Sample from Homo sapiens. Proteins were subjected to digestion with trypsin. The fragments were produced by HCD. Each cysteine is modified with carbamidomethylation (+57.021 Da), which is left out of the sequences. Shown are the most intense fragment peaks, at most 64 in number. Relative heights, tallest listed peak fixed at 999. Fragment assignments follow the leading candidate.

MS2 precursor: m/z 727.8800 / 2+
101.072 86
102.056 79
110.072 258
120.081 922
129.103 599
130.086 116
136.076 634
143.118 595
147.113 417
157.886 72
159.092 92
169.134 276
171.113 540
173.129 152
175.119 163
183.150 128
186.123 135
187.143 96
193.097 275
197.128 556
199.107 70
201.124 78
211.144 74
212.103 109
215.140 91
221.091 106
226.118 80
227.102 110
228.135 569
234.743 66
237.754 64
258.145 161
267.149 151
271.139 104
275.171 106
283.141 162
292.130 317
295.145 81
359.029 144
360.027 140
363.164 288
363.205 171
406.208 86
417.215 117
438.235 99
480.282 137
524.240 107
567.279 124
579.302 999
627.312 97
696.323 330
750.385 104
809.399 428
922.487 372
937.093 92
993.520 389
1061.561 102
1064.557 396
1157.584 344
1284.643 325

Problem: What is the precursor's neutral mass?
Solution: It is 1453.745 Da, since (m/z − 1.00728) × 2 gives that value.

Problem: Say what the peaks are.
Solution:
- 147.113: y1 +K
- 275.171: y2 +Q
- 438.235: y3 +Y
- 567.279: y4 +Q[Deamidated]
- 696.323: y5 +E
- 809.399: y6 +L
- 922.487: y7 +L
- 993.520: y8 +A
- 1064.557: y9 +A
- 1284.643: y11 +GY
- 171.113: b2 +VA
- 228.135: b3 +G
- 129.103: y1-H2O
- 130.086: y1-NH3
- 258.145: y2-NH3
- 143.118: a2
- 292.130: internal AGY
- 363.164: internal AGYA
- 101.072: immonium Q
- 102.056: immonium E
- 136.076: immonium Y

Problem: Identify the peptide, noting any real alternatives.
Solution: VAGYAALLEQ[Deamidated]YQK, probability 98%

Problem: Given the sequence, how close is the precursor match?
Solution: Using the theoretical m/z of 727.8799, one obtains an error of +0.1 ppm.

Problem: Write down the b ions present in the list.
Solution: b2 and b3.

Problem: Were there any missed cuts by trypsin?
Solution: There are none.

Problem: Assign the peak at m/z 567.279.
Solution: The identity of the m/z 567.279 peak is y4: the last 4 residues (QYQK), charge 1+.